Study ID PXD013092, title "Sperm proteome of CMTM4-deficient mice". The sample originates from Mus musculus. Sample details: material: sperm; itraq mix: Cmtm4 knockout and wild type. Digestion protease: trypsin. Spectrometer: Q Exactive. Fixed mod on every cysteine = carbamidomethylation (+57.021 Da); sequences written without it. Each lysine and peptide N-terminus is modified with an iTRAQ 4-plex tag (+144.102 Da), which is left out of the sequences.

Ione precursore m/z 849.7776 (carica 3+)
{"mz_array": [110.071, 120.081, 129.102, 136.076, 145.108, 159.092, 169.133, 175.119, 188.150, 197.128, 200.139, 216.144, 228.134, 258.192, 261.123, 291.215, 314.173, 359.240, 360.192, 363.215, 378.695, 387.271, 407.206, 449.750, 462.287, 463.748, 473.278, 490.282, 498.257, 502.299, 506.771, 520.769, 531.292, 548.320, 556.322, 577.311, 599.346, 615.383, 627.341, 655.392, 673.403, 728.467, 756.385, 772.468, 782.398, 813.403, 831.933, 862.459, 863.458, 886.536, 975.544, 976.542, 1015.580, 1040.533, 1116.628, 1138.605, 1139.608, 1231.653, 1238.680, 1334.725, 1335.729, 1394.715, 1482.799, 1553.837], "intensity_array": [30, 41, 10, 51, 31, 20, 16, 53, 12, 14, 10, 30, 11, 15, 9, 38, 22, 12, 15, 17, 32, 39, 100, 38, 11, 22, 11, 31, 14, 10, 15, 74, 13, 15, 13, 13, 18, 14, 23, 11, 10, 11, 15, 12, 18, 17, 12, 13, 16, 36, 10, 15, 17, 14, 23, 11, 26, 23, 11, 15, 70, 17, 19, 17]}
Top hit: ITMHEGLNIYDTEGTLLDLVR
Reliability: 0.99
PTMs: only the fixed ones
Theoretical neutral mass: 2546.3172 Da
Cleavages seen: 18 of 20
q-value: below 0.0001
Species: Mus musculus
Neutral mass: 2546.311 Da
Order not shown by the fragments: G14-T15, L19-V20
Annotation: 407.206 (b6++); 520.769 (b8++); 175.119 (y1); 136.076 (immonium Y); 387.271 (y3); 886.536 (y8); 378.695 (b5++); 145.108 (tag ion); 490.282 (b3); 110.071 (immonium H); 1116.628 (y10); 627.341 (b4); 1231.653 (y11); 314.173 (b4++); 463.748 (b7++); 599.346 (a4); 1394.715 (y12); 1015.580 (y9); 813.403 (b6); 756.385 (b5); 258.192 (b1); 1040.533 (b8); 615.383 (y5); 577.311 (b9++); 359.240 (b2); 462.287 (a3); 228.134 (internal LN); 728.467 (y6); 200.139 (internal LN-CO); 502.299 (y4)